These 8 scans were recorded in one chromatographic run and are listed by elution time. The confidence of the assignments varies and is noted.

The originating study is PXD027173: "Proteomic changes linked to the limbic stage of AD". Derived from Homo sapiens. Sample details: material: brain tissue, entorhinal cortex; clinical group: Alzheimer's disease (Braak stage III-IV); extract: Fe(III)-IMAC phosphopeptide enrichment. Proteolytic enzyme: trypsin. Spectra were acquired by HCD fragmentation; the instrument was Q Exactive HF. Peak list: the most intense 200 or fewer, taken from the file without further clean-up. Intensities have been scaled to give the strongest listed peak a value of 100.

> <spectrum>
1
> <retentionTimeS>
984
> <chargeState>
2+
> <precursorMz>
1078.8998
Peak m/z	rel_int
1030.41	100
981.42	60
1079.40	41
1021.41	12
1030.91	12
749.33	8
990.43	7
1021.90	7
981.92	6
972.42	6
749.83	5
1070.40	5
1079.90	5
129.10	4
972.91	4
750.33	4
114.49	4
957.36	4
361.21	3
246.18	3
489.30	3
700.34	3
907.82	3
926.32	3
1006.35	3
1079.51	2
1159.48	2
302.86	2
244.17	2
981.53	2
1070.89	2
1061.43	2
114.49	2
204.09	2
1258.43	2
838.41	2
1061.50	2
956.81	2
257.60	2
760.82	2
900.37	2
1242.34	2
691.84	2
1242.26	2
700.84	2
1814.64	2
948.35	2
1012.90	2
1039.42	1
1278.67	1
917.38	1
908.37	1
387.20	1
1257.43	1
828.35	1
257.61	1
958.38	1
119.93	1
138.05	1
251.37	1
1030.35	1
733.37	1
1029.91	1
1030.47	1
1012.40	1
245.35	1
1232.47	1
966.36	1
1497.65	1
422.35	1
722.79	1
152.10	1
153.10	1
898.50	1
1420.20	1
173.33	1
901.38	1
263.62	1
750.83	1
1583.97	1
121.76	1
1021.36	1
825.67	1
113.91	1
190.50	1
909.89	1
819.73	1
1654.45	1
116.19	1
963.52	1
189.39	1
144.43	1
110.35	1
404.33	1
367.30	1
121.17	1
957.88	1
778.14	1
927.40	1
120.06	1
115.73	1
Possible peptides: {"SGKNS[Phospho]QEDSEDS[Phospho]EDKDVK": "65%", "S[Phospho]GKNSQEDSEDS[Phospho]EDKDVK": "20%"}
Protein: Nuclear ubiquitous casein and cyclin-dependent kinase substrate 1 (NUCKS1, Q9H1E3) | Neutral mass: 2155.785 Da
What each peak is, assuming the first: 246.18 = y2, 361.21 = y3, 489.30 = y4, 733.37 = y6, 900.37 = y7, 387.20 = b4, 926.32 = b8, 1257.43 = b11, 129.10 = y1-H2O, 957.88 = y16-H3PO4++, 828.35 = b8-H3PO4, 1029.91 = parent-H3PO4++, 901.38 = y7 M+1, 958.38 = y16-H3PO4++ M+1, 1258.43 = b11 M+1

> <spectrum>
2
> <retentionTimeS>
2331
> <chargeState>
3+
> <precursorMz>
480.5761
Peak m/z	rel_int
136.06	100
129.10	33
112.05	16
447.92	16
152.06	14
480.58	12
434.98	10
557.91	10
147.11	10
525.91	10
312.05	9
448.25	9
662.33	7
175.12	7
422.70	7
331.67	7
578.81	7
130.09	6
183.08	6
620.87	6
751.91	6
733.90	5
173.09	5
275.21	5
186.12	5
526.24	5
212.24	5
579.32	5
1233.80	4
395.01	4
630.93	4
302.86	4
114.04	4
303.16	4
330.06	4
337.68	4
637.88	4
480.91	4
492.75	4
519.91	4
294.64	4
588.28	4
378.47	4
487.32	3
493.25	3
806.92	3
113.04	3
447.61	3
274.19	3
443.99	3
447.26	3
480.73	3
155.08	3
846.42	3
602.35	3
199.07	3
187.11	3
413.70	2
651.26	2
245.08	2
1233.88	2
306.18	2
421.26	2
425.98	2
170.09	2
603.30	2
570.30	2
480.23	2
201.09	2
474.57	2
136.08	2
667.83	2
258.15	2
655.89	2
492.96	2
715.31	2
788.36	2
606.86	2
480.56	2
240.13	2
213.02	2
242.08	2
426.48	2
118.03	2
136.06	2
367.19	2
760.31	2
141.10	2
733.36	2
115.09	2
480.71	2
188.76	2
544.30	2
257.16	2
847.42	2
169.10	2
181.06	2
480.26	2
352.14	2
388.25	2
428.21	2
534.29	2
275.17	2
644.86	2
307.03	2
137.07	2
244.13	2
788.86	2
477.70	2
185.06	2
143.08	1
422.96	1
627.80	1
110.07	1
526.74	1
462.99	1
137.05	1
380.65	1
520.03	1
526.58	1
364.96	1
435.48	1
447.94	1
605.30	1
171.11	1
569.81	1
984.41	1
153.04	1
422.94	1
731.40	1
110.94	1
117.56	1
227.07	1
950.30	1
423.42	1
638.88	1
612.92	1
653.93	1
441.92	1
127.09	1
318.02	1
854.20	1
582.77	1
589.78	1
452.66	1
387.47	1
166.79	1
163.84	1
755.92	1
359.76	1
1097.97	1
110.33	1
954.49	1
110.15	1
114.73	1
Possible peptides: {"GKS[Phospho]LKDEDVLQK": "90%"}
Modifications: phosphorylation on S3 | Theoretical neutral mass: 1438.7069 Da | Mass error: -0.3 ppm | Protein: Very-long-chain enoyl-CoA reductase (TECR, Q9NZ01) | Neutral mass: 1438.706 Da
What each peak is: 147.11 = y1, 275.17 = y2, 388.25 = y3, 487.32 = y4, 602.35 = y5, 731.40 = y6, 846.42 = y7, 544.30 = y9++, 627.80 = y10++, 186.12 = b2, 526.74 = b9++, 129.10 = y1-H2O, 130.09 = y1-NH3, 257.16 = y2-H2O, 258.15 = y2-NH3, 578.81 = y10-H3PO4++, 169.10 = b2-NH3, 306.18 = b6-H3PO4++, 428.21 = b8-H3PO4++, 954.49 = b9-H3PO4, 534.29 = b10-H3PO4++, 447.92 = parent-H3PO4+++, 474.57 = parent-H2O+++, 480.58 = parent+++, 448.25 = parent-H3PO4+++ M+1, 480.91 = parent+++ M+1, 579.32 = y10-H3PO4++ M+1, 847.42 = y7 M+1

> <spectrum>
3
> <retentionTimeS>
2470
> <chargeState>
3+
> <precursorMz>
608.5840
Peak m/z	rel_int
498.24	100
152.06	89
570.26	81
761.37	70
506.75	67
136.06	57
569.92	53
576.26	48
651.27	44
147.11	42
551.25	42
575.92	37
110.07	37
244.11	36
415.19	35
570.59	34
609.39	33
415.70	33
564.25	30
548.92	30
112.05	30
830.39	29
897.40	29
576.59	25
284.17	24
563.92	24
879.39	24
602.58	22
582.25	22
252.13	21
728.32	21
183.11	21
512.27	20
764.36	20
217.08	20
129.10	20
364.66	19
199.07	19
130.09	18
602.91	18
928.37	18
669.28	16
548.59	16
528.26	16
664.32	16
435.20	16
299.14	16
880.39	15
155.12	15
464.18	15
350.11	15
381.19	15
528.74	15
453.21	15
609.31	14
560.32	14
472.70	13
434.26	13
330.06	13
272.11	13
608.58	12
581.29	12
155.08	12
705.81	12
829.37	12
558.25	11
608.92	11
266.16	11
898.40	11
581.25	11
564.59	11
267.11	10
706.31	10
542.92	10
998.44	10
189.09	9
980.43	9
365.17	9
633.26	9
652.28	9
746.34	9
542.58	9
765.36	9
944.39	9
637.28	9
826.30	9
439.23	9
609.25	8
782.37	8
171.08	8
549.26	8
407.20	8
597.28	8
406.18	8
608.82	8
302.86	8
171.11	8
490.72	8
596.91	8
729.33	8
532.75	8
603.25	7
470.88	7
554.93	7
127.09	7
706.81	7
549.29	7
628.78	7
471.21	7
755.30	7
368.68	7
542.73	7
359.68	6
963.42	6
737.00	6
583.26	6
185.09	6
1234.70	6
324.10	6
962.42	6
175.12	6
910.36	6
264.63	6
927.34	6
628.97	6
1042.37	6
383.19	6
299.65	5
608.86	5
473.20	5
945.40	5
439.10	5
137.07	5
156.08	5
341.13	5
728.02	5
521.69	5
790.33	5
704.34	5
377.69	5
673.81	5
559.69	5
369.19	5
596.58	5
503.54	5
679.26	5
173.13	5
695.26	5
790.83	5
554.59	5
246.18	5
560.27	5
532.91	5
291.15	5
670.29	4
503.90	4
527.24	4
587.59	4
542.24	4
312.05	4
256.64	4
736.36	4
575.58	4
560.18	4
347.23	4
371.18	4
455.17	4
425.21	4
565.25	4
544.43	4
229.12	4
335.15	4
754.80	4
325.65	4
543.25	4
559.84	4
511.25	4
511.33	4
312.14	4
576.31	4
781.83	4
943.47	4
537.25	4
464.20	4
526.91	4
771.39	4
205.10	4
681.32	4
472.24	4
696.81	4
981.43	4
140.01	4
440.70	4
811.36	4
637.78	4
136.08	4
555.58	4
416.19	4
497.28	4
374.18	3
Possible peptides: {"ESVHESIDTMS[Phospho]PM[Oxidation]HK": "75%", "ESVHESIDTM[Oxidation]S[Phospho]PMHK": "25%"}
Protein: Microtubule-associated protein 2 (MAP2, P11137) | Neutral mass: 1822.730 Da
What each peak is, assuming the first: 147.11 = y1, 284.17 = y2, 528.26 = y4, 264.63 = y4++, 695.26 = y5, 826.30 = y6, 927.34 = y7, 464.18 = y7++, 1042.37 = y8, 521.69 = y8++, 754.80 = y12++, 503.54 = y12+++, 217.08 = b2, 453.21 = b4, 582.25 = b5, 669.28 = b6, 335.15 = b6++, 782.37 = b7, 897.40 = b8, 998.44 = b9, 565.25 = b10++, 129.10 = y1-H2O, 130.09 = y1-NH3, 266.16 = y2-H2O, 597.28 = y5-H3PO4, 299.14 = y5-H3PO4++, 728.32 = y6-H3PO4, 364.66 = y6-H3PO4++, 829.37 = y7-H3PO4, 415.19 = y7-H3PO4++, 455.17 = y7-H2O++, 944.39 = y8-H3PO4, 472.70 = y8-H3PO4++, 637.28 = y11-H3PO4++, 705.81 = y12-H3PO4++, 199.07 = b2-H2O, 435.20 = b4-H2O, 651.27 = b6-H2O, 764.36 = b7-H2O, 879.39 = b8-H2O, 980.43 = b9-H2O, 490.72 = b9-H2O++, 790.33 = b14-H3PO4++, 189.09 = a2, 425.21 = a4, 575.92 = parent-H3PO4+++, 602.58 = parent-H2O+++, 608.58 = parent+++, 110.07 = H immonium, 299.65 = y5-H3PO4++ M+1, 365.17 = y6-H3PO4++ M+1, 473.20 = y8-H3PO4++ M+1, 576.26 = parent-H3PO4+++ M+1, 576.59 = parent-H3PO4+++ M+2, 583.26 = b5 M+1, 602.91 = parent-H2O+++ M+1, 603.25 = parent-H2O+++ M+2, 608.92 = parent+++ M+1, 609.25 = parent+++ M+2, 637.78 = y11-H3PO4++ M+1, 652.28 = b6-H2O M+1, 670.29 = b6 M+1, 706.31 = y12-H3PO4++ M+1, 706.81 = y12-H3PO4++ M+2, 729.33 = y6-H3PO4 M+1, 755.30 = y12++ M+1, 765.36 = b7-H2O M+1, 790.83 = b14-H3PO4++ M+1, 880.39 = b8-H2O M+1, 898.40 = b8 M+1, 945.40 = y8-H3PO4 M+1, 981.43 = b9-H2O M+1

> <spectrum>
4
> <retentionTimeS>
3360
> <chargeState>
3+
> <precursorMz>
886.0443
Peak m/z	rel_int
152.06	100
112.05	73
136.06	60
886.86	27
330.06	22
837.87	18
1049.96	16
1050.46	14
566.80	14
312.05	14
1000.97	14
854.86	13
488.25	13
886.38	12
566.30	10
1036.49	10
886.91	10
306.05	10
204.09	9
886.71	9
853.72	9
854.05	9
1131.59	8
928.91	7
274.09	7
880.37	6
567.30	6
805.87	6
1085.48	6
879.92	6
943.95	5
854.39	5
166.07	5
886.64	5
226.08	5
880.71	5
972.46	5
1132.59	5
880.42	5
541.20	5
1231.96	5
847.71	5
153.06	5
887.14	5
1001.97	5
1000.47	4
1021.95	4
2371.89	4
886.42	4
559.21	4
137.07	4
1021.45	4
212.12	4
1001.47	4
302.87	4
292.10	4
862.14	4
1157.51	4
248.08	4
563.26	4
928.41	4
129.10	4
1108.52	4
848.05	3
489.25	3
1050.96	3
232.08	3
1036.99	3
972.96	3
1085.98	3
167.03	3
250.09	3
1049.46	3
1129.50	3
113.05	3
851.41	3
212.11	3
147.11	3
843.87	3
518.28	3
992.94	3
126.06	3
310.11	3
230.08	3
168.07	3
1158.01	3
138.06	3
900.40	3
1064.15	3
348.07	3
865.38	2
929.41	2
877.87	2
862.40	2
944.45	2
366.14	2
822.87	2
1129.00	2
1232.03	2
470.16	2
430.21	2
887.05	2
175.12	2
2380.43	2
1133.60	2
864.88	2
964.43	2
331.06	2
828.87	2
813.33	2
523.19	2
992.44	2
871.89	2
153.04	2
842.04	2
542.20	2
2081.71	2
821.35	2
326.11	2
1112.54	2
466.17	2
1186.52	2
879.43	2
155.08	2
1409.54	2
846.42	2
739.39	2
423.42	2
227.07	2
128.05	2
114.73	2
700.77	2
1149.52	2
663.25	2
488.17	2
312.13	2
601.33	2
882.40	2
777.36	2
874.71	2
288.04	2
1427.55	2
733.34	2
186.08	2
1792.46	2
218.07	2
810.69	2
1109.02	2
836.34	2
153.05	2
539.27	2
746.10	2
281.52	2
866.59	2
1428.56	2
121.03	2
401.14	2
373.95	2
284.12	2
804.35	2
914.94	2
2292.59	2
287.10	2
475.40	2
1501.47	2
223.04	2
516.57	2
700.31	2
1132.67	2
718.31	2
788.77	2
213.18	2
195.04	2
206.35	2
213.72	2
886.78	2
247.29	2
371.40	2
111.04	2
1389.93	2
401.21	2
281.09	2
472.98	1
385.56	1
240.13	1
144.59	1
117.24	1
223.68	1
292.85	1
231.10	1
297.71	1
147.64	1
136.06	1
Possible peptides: {"GGDGGGSAGGGAGGGSGGGAGS[Phospho]PPQAHLPSER": "85%"}
Modifications: phosphorylation on S22 | Theoretical neutral mass: 2655.1059 Da | Mass error: +1.9 ppm | Protein: Cadherin-22 (CDH22, Q9UJ99) | Neutral mass: 2655.111 Da
What each peak is: 175.12 = y1, 488.25 = y4, 601.33 = y5, 1131.59 = y10, 566.30 = y10++, 928.41 = y20++, 992.44 = y22++, 1049.46 = y24++, 230.08 = b3, 287.10 = b4, 401.14 = b6, 488.17 = b7, 559.21 = b8, 879.43 = y20-H3PO4++, 914.94 = y21-H3PO4++, 1000.47 = y24-H3PO4++, 326.11 = b5-H2O, 470.16 = b7-H2O, 541.20 = b8-H2O, 1427.55 = b22-H3PO4, 880.37 = parent-NH3+++, 489.25 = y4 M+1, 542.20 = b8-H2O M+1, 566.80 = y10++ M+1, 567.30 = y10++ M+2, 880.71 = parent-NH3+++ M+1, 928.91 = y20++ M+1, 929.41 = y20++ M+2, 992.94 = y22++ M+1, 1132.59 = y10 M+1, 1133.60 = y10 M+2, 1428.56 = b22-H3PO4 M+1

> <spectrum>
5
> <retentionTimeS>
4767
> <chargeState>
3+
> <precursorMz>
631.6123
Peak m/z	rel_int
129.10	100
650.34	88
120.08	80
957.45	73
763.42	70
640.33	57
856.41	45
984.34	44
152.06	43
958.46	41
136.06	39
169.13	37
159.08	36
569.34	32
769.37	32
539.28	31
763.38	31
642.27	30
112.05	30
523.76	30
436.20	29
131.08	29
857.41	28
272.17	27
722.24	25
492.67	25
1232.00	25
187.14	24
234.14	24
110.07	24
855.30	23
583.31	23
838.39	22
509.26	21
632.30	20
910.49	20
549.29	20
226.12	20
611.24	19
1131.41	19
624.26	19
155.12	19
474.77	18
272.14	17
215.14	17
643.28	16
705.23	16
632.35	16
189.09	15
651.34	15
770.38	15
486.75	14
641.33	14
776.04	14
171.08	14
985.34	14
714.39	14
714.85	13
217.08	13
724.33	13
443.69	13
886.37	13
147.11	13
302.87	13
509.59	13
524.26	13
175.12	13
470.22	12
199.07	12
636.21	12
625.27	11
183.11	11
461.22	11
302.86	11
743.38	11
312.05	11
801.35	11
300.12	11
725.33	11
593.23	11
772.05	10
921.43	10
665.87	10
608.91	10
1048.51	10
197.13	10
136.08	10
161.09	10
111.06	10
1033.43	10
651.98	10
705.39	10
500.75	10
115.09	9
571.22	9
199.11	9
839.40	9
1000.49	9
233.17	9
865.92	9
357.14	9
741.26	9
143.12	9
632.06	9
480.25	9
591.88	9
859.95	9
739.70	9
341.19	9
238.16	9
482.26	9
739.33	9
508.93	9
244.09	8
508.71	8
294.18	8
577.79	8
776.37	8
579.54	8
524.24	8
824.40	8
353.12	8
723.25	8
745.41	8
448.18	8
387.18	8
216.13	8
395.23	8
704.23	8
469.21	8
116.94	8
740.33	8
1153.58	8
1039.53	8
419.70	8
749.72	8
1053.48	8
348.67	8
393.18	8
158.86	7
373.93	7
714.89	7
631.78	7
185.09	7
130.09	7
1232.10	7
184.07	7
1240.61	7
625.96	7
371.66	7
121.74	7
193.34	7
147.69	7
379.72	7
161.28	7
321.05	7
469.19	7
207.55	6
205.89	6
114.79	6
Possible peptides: {"SAES[Phospho]PTSPVTSETGSTFK": "80%", "SAESPTS[Phospho]PVTSETGSTFK": "15%"}
Protein: A-kinase anchor protein 12 (AKAP12, Q02952) | Neutral mass: 1891.815 Da
What each peak is, assuming the first: 147.11 = y1, 294.18 = y2, 395.23 = y3, 482.26 = y4, 539.28 = y5, 640.33 = y6, 769.37 = y7, 856.41 = y8, 957.45 = y9, 1153.58 = y11, 1240.61 = y12, 159.08 = b2, 129.10 = y1-H2O, 130.09 = y1-NH3, 419.70 = y8-H2O++, 470.22 = y9-H2O++, 357.14 = b4-H3PO4, 642.27 = b7-H3PO4, 722.24 = b7-H2O, 739.33 = b8-H3PO4, 838.39 = b9-H3PO4, 131.08 = a2, 393.18 = GSTF internal, 583.31 = PTSPVT internal, 120.08 = F immonium, 641.33 = y6 M+1, 643.28 = b7-H3PO4 M+1, 723.25 = b7-H2O M+1, 740.33 = b8-H3PO4 M+1, 770.38 = y7 M+1, 839.40 = b9-H3PO4 M+1, 857.41 = y8 M+1, 958.46 = y9 M+1

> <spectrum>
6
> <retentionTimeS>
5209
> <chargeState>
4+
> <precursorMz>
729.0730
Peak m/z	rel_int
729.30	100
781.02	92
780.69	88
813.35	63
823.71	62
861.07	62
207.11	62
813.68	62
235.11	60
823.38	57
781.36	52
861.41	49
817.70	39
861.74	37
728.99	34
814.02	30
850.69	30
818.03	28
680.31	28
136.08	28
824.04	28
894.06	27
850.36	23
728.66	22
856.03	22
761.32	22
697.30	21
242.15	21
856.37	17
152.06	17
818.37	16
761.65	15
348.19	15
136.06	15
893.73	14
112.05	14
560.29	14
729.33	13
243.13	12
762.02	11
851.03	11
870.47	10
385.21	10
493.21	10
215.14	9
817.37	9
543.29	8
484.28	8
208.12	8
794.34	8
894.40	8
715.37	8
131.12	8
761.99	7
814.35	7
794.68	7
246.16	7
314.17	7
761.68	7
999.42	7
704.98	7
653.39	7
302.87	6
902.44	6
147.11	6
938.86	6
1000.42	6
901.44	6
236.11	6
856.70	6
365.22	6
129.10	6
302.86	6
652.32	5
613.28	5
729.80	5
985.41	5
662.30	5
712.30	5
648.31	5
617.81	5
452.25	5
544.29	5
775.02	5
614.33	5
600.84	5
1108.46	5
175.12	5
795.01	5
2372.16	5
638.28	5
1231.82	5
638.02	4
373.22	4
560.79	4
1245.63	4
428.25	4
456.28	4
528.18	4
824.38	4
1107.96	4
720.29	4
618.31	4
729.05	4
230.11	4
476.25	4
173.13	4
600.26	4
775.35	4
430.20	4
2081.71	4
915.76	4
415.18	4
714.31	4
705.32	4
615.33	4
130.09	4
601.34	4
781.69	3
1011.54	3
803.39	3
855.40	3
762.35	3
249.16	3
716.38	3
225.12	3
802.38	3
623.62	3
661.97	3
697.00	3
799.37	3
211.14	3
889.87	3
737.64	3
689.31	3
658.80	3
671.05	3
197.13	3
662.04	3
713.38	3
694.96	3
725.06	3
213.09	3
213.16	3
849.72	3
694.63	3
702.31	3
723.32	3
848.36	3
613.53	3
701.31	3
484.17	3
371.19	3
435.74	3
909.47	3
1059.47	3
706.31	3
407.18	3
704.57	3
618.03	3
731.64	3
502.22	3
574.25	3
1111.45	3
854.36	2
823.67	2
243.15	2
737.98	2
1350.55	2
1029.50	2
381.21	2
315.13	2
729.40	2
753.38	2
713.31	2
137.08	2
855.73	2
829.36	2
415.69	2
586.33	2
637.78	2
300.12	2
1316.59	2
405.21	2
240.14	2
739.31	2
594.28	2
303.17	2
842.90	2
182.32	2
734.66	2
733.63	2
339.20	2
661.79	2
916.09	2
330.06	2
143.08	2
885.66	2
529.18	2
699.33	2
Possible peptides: {"AYLQGVAEDRDYMS[Phospho]DSEVSSTRPTR": "95%"}
Modifications: phosphorylation on S14 | Theoretical neutral mass: 2912.2648 Da | Mass error: -0.6 ppm | Protein: Protein piccolo (PCLO, Q9Y6V0) | Neutral mass: 2912.263 Da
What each peak is: 175.12 = y1, 373.22 = y3, 452.25 = y8++, 560.29 = y10++, 617.81 = y11++, 701.31 = y12++, 848.36 = y14++, 694.63 = y17+++, 737.64 = y18+++, 761.32 = y19+++, 794.34 = y20+++, 813.35 = y21+++, 856.03 = y22+++, 893.73 = y23+++, 235.11 = b2, 348.19 = b3, 476.25 = b4, 652.32 = y12-H3PO4++, 799.37 = y14-H3PO4++, 614.33 = b6-H2O, 207.11 = a2, 405.21 = YLQ internal, 415.18 = VAED internal, 136.08 = Y immonium, 137.08 = Y immonium M+1, 208.12 = a2 M+1, 236.11 = b2 M+1, 560.79 = y10++ M+1, 615.33 = b6-H2O M+1, 618.31 = y11++ M+1, 694.96 = y17+++ M+1, 737.98 = y18+++ M+1, 761.65 = y19+++ M+1, 761.99 = y19+++ M+2, 794.68 = y20+++ M+1, 795.01 = y20+++ M+2, 813.68 = y21+++ M+1, 814.02 = y21+++ M+2, 814.35 = y21+++ M+3, 856.37 = y22+++ M+1, 856.70 = y22+++ M+2, 894.06 = y23+++ M+1, 894.40 = y23+++ M+2

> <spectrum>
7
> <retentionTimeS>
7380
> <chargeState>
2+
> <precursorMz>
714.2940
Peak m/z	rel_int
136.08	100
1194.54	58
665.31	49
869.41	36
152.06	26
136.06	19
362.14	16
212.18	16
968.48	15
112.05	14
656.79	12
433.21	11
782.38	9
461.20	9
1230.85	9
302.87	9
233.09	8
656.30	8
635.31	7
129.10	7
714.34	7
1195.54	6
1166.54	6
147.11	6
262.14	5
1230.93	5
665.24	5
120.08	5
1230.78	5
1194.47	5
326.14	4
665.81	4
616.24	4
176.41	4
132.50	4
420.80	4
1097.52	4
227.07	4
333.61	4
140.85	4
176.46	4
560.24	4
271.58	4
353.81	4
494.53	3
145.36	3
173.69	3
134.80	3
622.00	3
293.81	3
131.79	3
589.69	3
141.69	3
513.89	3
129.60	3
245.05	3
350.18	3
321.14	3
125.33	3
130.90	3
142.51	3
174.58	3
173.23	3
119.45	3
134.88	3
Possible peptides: {"YS[Phospho]EVSFMELDK": "99%"}
Modifications: phosphorylation on S2 | Theoretical neutral mass: 1426.5727 Da | Mass error: +0.5 ppm | Protein: Nuclear receptor-binding protein 2 (NRBP2, Q9NSY0) | Neutral mass: 1426.573 Da
What each peak is: 147.11 = y1, 262.14 = y2, 635.31 = y5, 782.38 = y6, 869.41 = y7, 968.48 = y8, 1097.52 = y9, 129.10 = y1-H2O, 1166.54 = y10-H3PO4, 233.09 = b2-H3PO4, 362.14 = b3-H3PO4, 461.20 = b4-H3PO4, 665.31 = parent-H3PO4++, 120.08 = F immonium, 136.08 = Y immonium, 665.81 = parent-H3PO4++ M+1

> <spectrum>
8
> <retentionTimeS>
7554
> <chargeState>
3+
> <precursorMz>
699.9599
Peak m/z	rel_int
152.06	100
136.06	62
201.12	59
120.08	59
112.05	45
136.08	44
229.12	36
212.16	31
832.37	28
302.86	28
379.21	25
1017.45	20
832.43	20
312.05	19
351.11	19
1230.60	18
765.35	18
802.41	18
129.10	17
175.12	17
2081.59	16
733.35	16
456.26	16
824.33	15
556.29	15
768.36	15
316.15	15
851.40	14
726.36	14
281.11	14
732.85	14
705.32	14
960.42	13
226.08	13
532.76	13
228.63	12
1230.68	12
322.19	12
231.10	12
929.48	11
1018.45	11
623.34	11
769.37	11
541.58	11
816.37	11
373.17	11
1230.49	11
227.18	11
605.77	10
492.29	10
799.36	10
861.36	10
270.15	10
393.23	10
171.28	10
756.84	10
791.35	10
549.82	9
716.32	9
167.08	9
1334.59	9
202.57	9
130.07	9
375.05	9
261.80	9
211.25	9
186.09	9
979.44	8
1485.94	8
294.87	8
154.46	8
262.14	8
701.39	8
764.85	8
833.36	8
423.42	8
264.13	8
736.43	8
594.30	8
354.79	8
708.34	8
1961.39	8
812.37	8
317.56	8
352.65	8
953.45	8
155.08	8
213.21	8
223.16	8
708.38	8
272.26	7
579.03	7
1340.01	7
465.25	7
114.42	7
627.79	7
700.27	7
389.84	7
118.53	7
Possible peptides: {"DLSSS[Phospho]PPGPYGQEM[Oxidation]YAFR": "95%"}
Modifications: phosphorylation on S5 and oxidation on M14 | Theoretical neutral mass: 2096.8551 Da | Mass error: +1.3 ppm | Protein: 5'-AMP-activated protein kinase subunit beta-2 (PRKAB2, O43741) | Neutral mass: 2096.858 Da
What each peak is: 175.12 = y1, 322.19 = y2, 393.23 = y3, 556.29 = y4, 832.37 = y6, 960.42 = y7, 1017.45 = y8, 1334.59 = y11, 716.32 = y12++, 764.85 = y13++, 229.12 = b2, 316.15 = b3, 768.36 = y6-CH4SO, 953.45 = y8-CH4SO, 732.85 = y13-CH4SO++, 799.36 = y14-H3PO4++, 201.12 = a2, 120.08 = F immonium, 136.08 = Y immonium, 733.35 = y13-CH4SO++ M+1, 769.37 = y6-CH4SO M+1, 833.36 = y6 M+1, 1018.45 = y8 M+1